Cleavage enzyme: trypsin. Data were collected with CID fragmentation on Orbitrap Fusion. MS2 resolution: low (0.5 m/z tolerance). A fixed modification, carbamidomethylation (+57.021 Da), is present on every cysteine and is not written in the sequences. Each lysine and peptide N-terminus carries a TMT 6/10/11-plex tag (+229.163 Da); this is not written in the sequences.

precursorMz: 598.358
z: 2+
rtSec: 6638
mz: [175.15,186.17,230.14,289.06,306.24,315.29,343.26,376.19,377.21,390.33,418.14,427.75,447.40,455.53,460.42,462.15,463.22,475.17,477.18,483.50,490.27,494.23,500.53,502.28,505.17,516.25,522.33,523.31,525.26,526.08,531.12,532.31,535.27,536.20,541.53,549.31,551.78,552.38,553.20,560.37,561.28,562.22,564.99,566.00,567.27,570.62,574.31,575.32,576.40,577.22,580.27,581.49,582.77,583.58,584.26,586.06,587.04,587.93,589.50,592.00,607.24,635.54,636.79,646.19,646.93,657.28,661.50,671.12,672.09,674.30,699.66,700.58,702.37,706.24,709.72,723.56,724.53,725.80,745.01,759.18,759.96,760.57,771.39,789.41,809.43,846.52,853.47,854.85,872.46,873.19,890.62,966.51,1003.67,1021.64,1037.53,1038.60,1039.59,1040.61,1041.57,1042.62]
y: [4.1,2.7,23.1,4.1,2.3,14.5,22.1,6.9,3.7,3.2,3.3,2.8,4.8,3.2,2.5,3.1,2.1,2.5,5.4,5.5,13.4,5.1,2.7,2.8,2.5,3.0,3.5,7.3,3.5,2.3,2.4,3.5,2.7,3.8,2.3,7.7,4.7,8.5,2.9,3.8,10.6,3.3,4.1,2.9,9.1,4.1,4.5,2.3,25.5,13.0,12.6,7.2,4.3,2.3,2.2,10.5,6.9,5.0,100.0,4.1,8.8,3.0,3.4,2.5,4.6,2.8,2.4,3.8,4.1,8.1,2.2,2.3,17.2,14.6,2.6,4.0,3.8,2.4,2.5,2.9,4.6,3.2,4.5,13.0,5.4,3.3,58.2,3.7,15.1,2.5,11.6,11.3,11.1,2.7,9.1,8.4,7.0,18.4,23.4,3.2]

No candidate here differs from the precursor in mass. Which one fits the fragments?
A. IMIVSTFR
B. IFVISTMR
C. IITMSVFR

IFVISTMR (B).

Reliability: 99%
Peak labels: 175.15 y1, 306.24 y2, 315.29 a1, 343.26 b1, 477.18 y4-NH3, 490.27 b2, 494.23 y4, 561.28 a3, 589.50 precursor-H2O++, 607.24 y5, 702.37 b4, 706.24 y6, 771.39 b5-H2O, 789.41 b5, 853.47 y7, 872.46 b6-H2O, 890.62 b6, 1003.67 b7-H2O, 1021.64 b7